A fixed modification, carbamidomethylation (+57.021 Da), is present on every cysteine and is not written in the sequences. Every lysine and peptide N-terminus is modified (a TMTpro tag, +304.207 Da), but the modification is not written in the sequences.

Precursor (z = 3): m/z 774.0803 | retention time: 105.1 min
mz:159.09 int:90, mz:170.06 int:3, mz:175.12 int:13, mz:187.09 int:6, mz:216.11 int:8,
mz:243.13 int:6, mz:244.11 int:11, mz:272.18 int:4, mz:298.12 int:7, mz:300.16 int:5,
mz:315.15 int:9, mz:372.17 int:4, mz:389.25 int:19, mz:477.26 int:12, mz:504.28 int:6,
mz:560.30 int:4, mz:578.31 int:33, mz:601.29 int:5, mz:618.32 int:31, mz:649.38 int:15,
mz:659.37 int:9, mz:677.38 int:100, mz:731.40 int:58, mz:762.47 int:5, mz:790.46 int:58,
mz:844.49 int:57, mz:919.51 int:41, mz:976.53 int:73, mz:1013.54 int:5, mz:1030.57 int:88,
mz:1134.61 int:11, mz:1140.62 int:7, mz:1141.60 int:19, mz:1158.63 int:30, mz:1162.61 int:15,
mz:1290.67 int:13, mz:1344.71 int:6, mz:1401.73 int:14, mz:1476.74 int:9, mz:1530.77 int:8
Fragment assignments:
imm. W	159.09
y(1)	175.12
GW-CO internal	216.11
IE internal	243.13
GW internal	244.11
IEG internal	300.16
WQ internal	315.15
GWQ internal	372.17
y(3)	389.25
b(2)	477.26
y(4)	504.28
b(3)-H2O	560.30
b(3)	578.31
y(5)-NH3	601.29
y(5)	618.32
a(4)	649.38
b(4)-H2O	659.37
b(4)	677.38
y(6)	731.40
a(5)	762.47
b(5)	790.46
y(7)	844.49
b(6)	919.51
b(7)	976.53
y(8)-NH3	1013.54
y(8)	1030.57
a(8)	1134.61
y(9)-H2O	1140.62
y(9)-NH3	1141.60
y(9)	1158.63
b(8)	1162.61
b(9)	1290.67
y(10)	1344.71
y(11)	1401.73
b(10)	1476.74
y(12)	1530.77
Candidate: GDTVIEGWQWLINDTLR - 0.99
Mods: only the fixed ones; Elemental formula: C99[13C]7H163N25[15N]2O31; Theoretical neutral mass: 2319.2184 Da; Explained intensity: 98%; Observed mass: 2319.219 Da

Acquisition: The biological source of the sample is Rattus norvegicus. Sample details: material: hippocampus; time: aged (70 weeks old at start); tmt mix: ethanol gavage and water gavage rats; fraction: 7. The digest was prepared with trypsin. MS used: Q Exactive HF.